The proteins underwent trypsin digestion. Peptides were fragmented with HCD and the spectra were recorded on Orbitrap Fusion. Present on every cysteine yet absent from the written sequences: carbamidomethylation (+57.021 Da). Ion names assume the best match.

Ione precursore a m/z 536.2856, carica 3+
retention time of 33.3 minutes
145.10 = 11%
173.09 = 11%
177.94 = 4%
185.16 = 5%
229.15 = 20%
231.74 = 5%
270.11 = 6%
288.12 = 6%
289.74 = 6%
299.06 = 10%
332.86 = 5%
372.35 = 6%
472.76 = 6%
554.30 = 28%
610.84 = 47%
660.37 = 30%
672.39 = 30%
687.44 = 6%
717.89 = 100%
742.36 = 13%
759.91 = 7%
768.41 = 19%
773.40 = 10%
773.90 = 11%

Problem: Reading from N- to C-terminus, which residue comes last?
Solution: Arginine, written R.

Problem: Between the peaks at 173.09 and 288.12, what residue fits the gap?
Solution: The match is aspartate (D): gap 115.03, residue mass 115.03.

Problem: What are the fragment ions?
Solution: [(472.76, "y7^2"), (554.30, "y8^2 +Y"), (610.84, "y9^2 +L"), (660.37, "y10^2 +V"), (717.89, "y11^2 +D"), (768.41, "y12^2 +T"), (173.09, "b2 +AT"), (288.12, "b3 +D"), (270.11, "b3-H2O"), (145.10, "a2")]

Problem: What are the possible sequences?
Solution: ATDVLYLEELERR
Chance of being right: 99%
Other contenders: none

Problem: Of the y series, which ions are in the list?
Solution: y7, y8, y9, y10, y11 and y12.

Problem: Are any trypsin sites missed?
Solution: Count: 1. Location: after R12.

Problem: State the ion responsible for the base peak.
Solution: The annotation at m/z 717.89 is y11^2, which stands for the last 11 residues (DVLYLEELERR), charge 2+.

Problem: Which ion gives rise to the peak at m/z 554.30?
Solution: Identity of m/z 554.30: y8^2 - the last 8 residues (YLEELERR), charge 2+.